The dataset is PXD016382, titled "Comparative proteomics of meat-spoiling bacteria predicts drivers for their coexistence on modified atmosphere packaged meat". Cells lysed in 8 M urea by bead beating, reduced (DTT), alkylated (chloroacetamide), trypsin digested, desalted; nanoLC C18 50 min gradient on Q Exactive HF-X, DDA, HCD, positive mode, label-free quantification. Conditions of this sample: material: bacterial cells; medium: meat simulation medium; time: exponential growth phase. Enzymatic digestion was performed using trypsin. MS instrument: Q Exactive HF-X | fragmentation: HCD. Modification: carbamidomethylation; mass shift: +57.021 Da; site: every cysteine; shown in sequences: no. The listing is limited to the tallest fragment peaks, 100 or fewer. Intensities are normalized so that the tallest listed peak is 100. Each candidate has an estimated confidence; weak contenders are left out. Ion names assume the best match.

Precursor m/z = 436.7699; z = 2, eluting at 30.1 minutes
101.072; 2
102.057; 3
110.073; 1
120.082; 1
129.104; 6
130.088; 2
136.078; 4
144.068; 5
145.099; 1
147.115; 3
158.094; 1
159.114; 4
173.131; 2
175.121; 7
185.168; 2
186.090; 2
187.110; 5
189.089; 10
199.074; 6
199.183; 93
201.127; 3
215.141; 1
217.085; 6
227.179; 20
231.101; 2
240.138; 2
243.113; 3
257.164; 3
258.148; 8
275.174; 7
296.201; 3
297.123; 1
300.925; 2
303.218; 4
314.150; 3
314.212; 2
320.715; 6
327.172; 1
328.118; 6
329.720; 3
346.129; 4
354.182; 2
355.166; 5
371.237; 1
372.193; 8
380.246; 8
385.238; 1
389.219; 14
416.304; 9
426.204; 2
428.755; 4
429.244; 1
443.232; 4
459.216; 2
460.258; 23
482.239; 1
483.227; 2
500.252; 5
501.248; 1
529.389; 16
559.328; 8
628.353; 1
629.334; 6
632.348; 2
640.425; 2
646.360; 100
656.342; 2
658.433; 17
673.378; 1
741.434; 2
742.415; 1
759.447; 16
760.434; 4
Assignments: 101.072 immonium Q; 129.104 y1-18; 130.088 y1-17; 147.115 y1; 158.094 int AN-28; 159.114 int SV-28; 173.131 int IS-28; 186.090 int AN; 187.110 int SV; 199.183 a2; 201.127 int IS; 227.179 b2; 243.113 int NQ; 257.164 y2-18; 258.148 y2-17; 275.174 y2; 296.201 b3-18; 314.150 int ANQ; 314.212 b3; 371.237 int ISVA; 372.193 y3-17; 389.219 y3; 443.232 y4-17; 460.258 y4; 559.328 y5; 628.353 y6-18; 629.334 y6-17; 646.360 y6; 741.434 y7-18; 742.415 y7-17; 759.447 y7
Candidates, best first:
* IISVANQK (confident, 99%)
Theoretical neutral mass: 871.5127 Da
Mass error: +14.3 ppm
Explained intensity: 68%
Backbone bonds with an ion: 7 of 7
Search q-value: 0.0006